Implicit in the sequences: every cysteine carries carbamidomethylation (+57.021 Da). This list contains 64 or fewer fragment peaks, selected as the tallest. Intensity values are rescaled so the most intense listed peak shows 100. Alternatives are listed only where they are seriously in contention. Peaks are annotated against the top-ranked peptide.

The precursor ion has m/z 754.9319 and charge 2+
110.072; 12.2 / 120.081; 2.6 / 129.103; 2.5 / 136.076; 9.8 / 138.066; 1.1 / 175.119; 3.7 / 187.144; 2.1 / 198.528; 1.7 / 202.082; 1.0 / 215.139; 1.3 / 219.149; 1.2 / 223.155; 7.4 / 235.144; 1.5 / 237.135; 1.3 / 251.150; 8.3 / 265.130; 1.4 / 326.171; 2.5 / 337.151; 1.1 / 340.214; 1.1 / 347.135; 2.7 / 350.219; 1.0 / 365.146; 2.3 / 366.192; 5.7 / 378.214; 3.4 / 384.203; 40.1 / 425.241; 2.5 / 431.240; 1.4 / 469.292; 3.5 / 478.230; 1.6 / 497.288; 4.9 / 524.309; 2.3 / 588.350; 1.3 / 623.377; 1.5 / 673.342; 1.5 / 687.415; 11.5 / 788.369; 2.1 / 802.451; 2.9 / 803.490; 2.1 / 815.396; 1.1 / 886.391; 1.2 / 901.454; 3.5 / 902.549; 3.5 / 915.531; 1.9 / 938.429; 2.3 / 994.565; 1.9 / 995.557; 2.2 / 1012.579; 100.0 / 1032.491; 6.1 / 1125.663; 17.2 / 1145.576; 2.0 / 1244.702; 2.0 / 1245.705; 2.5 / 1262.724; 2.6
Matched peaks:
y1 175.12
y5 588.35
y6 687.42
y8 915.53
y9 1012.58
y10 1125.66
y11 1262.72
b3 384.20
b4 497.29
y9-H2O 994.57
y9-NH3 995.56
y11-H2O 1244.70
y11-NH3 1245.71
b3-H2O 366.19
a2 219.15
a4 469.29
internal-HL-CO 223.16
internal-VH 237.14
internal-HL 251.15
internal-PID 326.17
internal-VHL 350.22
internal-PIDV 425.24
internal-PIDVV 524.31
internal-PIDVVV 623.38
immonium H 110.07
immonium F 120.08
Potential peptides: {"FVHLPIDVVVSQR": "near certain, 99%"}
Modifications: none
Elemental formula: C70H113N19O18
Calculated mass: 1507.8511 Da
Error: -1.2 ppm
Share of listed intensity explained: 79%
Cleavages seen: 7 of 12
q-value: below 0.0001
Source protein: ATP-dependent 6-phosphofructokinase (pfkA, A0A0B7GZR3)
Residues: 404-416
Residues the ladder does not order: F1-V2, I6-D7, V9-Q12

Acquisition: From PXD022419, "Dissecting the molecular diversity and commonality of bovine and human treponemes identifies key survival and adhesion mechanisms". Sample details: organism: Treponema phagedenis; material: cell pellet. Digestion was done with trypsin. MS used: Q Exactive.